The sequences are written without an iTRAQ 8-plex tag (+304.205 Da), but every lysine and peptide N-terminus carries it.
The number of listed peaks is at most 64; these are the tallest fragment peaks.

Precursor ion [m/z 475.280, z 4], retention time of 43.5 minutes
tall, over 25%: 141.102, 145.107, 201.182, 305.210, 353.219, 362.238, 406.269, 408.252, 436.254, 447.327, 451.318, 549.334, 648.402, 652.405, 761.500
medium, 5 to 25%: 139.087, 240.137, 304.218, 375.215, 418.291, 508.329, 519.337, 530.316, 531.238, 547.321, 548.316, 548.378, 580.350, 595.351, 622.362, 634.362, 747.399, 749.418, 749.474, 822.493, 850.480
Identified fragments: y1 +K at 451.318; y2 +G at 508.329; y3 +S at 595.351; y4 +G at 652.405; y5 +P at 749.418; y5²⁺ at 375.215; b1 +M at 436.254; b2 +I at 549.334; b3 +V at 648.402; b4 +I at 761.500; y4-H2O at 634.362; a1 at 408.252; whole tag at 305.210
Proposed peptides:
1. MIVIVTGMPGSGK: confident
Monoisotopic mass: 1897.0990 Da | Intensity explained: 54% | Bonds covered: 9 of 12 | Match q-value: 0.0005 | From protein: UPF0200 protein TEU_00335 (TEU_00335, A0A097QQZ6) | Species: Thermococcus eurythermalis

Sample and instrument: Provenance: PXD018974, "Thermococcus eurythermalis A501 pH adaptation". Organism: Thermococcus eurythermalis. Conditions of this sample: strain: A501; material: cells; medium: Thermococcales rich medium; time: mid-exponential phase; mixed conditions: pH 4, pH 7 (control), pH 9; genome: CP008887-CP008888. Proteins were subjected to digestion with trypsin. Instrument of acquisition: TripleTOF 5600.